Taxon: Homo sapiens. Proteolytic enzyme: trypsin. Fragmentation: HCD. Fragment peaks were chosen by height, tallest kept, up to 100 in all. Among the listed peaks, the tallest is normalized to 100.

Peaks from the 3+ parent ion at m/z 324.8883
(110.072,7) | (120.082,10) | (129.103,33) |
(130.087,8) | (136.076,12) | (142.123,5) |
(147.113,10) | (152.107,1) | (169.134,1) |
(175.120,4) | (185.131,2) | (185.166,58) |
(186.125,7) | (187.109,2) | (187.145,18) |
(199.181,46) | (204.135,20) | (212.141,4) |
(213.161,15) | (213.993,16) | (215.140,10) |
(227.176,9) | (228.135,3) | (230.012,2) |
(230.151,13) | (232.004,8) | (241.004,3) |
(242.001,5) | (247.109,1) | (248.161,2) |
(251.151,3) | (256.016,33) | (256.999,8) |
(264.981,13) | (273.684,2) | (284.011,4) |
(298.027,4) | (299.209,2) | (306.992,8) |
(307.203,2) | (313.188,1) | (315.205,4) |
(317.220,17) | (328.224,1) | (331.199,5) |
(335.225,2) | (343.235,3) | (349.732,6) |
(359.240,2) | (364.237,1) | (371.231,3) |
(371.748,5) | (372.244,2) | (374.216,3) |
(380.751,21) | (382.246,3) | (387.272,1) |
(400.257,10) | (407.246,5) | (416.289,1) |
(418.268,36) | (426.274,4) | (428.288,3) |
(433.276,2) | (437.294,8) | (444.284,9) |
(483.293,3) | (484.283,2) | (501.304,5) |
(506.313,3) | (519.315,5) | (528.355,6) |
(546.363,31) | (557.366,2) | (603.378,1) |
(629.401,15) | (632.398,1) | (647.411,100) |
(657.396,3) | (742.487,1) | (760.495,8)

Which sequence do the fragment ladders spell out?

Converting the precursor at m/z 324.8883 (3+) to neutral mass gives 971.643 Da.

y fragments, read from the C-terminus, starting with one water and one proton (19.018):
y1 147.113: +128.095 = K
y2 204.135: +57.022 = G
y3 317.220: +113.085 = L/I
y4 418.268: +101.048 = T
y5 546.363: +128.095 = K
y6 647.411: +101.048 = T
y7 760.495: +113.084 = L/I
Subtracting the last y ion from MH+: 212.16 = tentatively L/I + V, order unknown

So far the sequence reads <gap 212.16>LTKTLGK, with masses in place of the unread parts. I and L are not distinguished.

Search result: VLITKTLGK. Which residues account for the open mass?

VL accounts for the 212.16 gap (calc. 212.152).
The peptide's calculated mass is 971.638 Da.

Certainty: 99%
Peak annotations: y_1-H2O at 129.103, y_1-NH3 at 130.087, y_1 at 147.113, a_2 at 185.166, y_2-H2O at 186.125, y_2-NH3 at 187.109, internal-IT-CO at 187.145, internal-LI-CO at 199.181, y_2 at 204.135, internal-TK-H2O at 212.141, b_2 at 213.161, internal-IT at 215.140, internal-LI at 227.176, internal-TK at 230.151, y_5^2 at 273.684, y_3-H2O at 299.209, internal-TKT-H2O at 313.188, y_6-H2O^2 at 315.205, y_3 at 317.220, internal-LIT at 328.224, internal-TKT at 331.199, internal-ITK at 343.235, y_7-H2O^2 at 371.748, y_7^2 at 380.751, y_4-H2O at 400.257, y_4 at 418.268, y_8-H2O^2 at 428.288, y_8^2 at 437.294, internal-ITKT at 444.284, y_5-H2O at 528.355, y_5 at 546.363, y_6-H2O at 629.401, y_6 at 647.411, y_7-H2O at 742.487, y_7 at 760.495